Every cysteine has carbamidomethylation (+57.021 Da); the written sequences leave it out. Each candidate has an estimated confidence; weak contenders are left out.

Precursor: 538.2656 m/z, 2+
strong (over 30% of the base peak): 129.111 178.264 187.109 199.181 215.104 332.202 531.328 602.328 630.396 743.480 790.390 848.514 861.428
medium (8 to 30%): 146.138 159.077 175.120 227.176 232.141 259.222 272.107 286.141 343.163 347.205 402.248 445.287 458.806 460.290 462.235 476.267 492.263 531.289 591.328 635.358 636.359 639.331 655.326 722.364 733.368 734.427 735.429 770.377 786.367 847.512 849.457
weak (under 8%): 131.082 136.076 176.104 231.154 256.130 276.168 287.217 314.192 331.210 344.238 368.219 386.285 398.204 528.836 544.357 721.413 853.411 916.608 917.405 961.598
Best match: DVAGMAEAVGR
Probability correct: 0.99
Not ruled out: none close
Bonds covered: 9 of 10
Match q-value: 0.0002
Stretches of unproven order: D1-V2
Marked peaks:
- 175.120: y1
- 187.109: a2
- 215.104: b2
- 232.141: y2
- 286.141: b3
- 331.210: y3
- 343.163: b4
- 402.248: y4
- 531.289: y5
- 602.328: y6
- 733.368: y7
- 790.390: y8
- 861.428: y9
Probable second peptide in the scan: ASMM(ox)YGLMR, 2+, precursor 538.24. Ions: b2 159.077, y4 476.267, y5 639.331, y6 786.367, y7 917.405

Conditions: Source species: Rhizobium etli CFN 42. Sample conditions: strain: CFN42; material: bacteroids from root nodules; setting: symbiosis with Phaseolus vulgaris; time: 18 days post-inoculation. The peptides come from proteins digested with trypsin. Setup: LTQ, HCD.